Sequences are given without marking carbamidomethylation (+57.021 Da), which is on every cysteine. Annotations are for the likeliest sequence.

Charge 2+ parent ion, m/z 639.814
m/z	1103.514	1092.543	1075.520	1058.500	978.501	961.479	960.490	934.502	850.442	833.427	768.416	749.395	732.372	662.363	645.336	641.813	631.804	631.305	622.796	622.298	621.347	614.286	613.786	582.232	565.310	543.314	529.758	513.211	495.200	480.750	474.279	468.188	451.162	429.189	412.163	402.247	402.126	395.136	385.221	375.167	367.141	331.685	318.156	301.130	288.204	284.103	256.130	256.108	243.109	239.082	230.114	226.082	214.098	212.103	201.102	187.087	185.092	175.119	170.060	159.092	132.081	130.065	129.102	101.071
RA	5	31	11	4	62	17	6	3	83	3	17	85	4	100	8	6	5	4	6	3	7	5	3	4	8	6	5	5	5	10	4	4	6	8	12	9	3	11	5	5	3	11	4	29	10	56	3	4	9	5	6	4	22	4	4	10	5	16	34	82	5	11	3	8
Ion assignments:
175.119 → y1
288.204 → y2
402.247 → y3
565.310 → y4
662.363 → y5
331.685 → y5^2+
749.395 → y6
850.442 → y7
978.501 → y8
1092.543 → y9
301.130 → b2
429.189 → b3
385.221 → y3-NH3
645.336 → y5-NH3
732.372 → y6-NH3
960.490 → y8-H2O
961.479 → y8-NH3
480.750 → y8-H2O^2+
1075.520 → y9-NH3
284.103 → b2-NH3
412.163 → b3-NH3
513.211 → b4-NH3
631.305 → precursor-NH3^2+
185.092 → int. SP
212.103 → int. QT-H2O
230.114 → int. QT
243.109 → int. NQ
375.167 → int. PYN
101.071 → immonium Q
159.092 → immonium W
631.804 → precursor-NH3^2+ isotope
Top hit: WNQTSPYNLR
Probability: 0.99
Modified residues: none; Molecular formula: C57H83N17O17; Theoretical neutral mass: 1277.6153 Da; Cleavages seen: 9 of 9

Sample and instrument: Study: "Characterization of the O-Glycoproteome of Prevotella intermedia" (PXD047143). Sample: Prevotella intermedia ATCC 25611 = DSM 20706. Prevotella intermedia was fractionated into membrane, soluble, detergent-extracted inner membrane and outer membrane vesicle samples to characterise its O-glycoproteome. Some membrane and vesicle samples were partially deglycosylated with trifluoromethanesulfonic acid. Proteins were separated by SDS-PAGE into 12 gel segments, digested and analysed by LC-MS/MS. Recorded for this sample: strain: ATCC 25611. The protease used was trypsin. Spectra from Orbitrap Fusion Lumos.